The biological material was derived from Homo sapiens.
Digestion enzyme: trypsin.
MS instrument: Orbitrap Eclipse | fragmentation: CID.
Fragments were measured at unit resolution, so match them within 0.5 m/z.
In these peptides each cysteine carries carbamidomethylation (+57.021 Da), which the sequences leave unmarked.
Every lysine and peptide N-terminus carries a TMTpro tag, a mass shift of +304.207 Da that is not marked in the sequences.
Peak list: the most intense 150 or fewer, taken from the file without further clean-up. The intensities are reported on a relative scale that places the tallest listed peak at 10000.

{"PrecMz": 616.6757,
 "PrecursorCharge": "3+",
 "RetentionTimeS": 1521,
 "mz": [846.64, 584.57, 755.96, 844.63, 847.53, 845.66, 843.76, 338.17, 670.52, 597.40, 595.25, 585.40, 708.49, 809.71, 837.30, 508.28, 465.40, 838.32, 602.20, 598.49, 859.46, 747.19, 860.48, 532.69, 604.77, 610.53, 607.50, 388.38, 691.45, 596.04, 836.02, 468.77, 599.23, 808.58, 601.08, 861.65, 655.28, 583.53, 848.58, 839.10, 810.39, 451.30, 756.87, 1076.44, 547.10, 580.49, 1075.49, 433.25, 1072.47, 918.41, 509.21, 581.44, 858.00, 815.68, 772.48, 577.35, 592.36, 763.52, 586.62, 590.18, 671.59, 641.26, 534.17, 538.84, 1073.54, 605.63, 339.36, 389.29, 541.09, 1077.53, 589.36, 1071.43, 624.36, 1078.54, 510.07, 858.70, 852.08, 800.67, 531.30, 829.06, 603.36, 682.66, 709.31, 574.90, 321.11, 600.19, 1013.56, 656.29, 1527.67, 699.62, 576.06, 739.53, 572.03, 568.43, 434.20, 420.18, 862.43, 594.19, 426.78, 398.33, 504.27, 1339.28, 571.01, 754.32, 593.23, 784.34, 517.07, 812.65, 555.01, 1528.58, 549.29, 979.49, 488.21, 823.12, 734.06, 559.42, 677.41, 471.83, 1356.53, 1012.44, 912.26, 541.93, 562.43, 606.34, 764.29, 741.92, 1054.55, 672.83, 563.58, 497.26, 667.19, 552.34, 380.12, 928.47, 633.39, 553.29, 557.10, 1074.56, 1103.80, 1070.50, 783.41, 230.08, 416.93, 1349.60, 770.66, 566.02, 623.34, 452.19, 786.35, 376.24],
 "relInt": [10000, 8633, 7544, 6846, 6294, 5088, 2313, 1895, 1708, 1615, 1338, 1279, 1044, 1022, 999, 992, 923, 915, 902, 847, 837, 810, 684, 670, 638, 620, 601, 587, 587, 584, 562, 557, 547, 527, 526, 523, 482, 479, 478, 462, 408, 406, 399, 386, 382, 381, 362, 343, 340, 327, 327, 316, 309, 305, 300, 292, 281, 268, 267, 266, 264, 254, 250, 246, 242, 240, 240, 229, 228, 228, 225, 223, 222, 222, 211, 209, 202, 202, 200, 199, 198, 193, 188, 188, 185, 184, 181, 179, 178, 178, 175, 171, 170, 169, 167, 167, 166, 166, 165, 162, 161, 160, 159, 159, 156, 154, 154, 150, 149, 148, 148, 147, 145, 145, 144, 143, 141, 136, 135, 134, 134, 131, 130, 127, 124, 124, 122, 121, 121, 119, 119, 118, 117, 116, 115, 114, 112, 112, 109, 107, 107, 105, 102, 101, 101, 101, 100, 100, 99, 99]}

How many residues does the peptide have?
Length: 10 residues.

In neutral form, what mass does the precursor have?
The expression (m/z − 1.00728) × 3 evaluates to 1847.005 Da.

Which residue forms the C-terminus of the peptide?
Arginine, symbol R.

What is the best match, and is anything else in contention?
QAKQESTEYR
P(correct): 99%

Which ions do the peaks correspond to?
755.96 (b8²⁺) | 338.17 (y2) | 597.40 (b5²⁺) | 708.49 (y9²⁺) | 837.30 (b9²⁺) | 747.19 (b8-H2O²⁺) | 691.45 (b7²⁺) | 655.28 (y5) | 433.25 (b1) | 656.29 (y5 iso1)